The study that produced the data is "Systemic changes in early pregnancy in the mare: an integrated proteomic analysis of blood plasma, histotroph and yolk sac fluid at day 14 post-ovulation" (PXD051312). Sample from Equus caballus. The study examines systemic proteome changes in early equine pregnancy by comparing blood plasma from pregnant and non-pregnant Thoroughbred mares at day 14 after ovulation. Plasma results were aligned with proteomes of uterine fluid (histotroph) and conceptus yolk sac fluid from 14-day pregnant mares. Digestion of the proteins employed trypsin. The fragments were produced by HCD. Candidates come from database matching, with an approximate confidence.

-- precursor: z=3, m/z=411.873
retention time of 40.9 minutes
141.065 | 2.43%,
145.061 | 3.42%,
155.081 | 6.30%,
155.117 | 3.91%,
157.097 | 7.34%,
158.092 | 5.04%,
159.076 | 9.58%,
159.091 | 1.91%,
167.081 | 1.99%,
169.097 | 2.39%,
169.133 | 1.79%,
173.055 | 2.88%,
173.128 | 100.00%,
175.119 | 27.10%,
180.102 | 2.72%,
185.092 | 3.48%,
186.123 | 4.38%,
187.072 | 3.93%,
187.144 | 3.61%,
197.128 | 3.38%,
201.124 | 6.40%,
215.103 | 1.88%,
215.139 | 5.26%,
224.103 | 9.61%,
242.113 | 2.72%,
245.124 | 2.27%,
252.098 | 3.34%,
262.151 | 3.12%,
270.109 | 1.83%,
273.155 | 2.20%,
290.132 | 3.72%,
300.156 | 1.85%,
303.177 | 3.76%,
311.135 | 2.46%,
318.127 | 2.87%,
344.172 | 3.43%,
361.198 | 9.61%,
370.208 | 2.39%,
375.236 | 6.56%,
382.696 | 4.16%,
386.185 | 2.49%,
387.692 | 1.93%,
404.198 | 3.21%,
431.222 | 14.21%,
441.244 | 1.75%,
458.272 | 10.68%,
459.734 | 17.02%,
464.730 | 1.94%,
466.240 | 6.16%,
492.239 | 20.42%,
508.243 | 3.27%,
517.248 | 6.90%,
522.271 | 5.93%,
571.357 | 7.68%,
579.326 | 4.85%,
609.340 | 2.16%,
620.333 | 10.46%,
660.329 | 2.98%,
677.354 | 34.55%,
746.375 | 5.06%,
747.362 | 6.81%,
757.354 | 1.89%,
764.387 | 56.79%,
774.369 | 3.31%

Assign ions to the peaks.
145.061 [internal SG] | 155.081 [internal GP] | 157.097 [internal PS-CO] | 158.092 [y1-NH3+] | 159.091 [Imm-W] | 167.081 [internal PS-H2O] | 173.055 [internal DG] | 173.128 [a2+] | 175.119 [y1+] | 185.092 [internal PS] | 186.123 [internal GK] | 201.124 [b2+] | 215.103 [internal VD] | 224.103 [internal GPS-H2O] | 242.113 [internal GPS] | 270.109 [internal DGP] | 273.155 [internal SGK] | 290.132 [internal MW-CO] | 318.127 [internal MW] | 344.172 [y2-NH3+] | 361.198 [y2+] | 370.208 [internal PSGK] | 382.696 [y6++] | 404.198 [internal SGKM] | 431.222 [y7++] | 459.734 [y8++] | 492.239 [y3+] | 508.243 [y9-H2O++] | 517.248 [y9++] | 620.333 [y4+] | 660.329 [y5-NH3+] | 677.354 [y5+] | 746.375 [y6-H2O+] | 747.362 [y6-NH3+] | 764.387 [y6+]

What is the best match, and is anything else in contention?
TVDGPSGKMWR [99%]

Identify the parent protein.
Glyceraldehyde-3-phosphate dehydrogenase (GAPDH, F6YV40), residues 216 to 226; the same sequence is also encoded elsewhere (other genes: 2).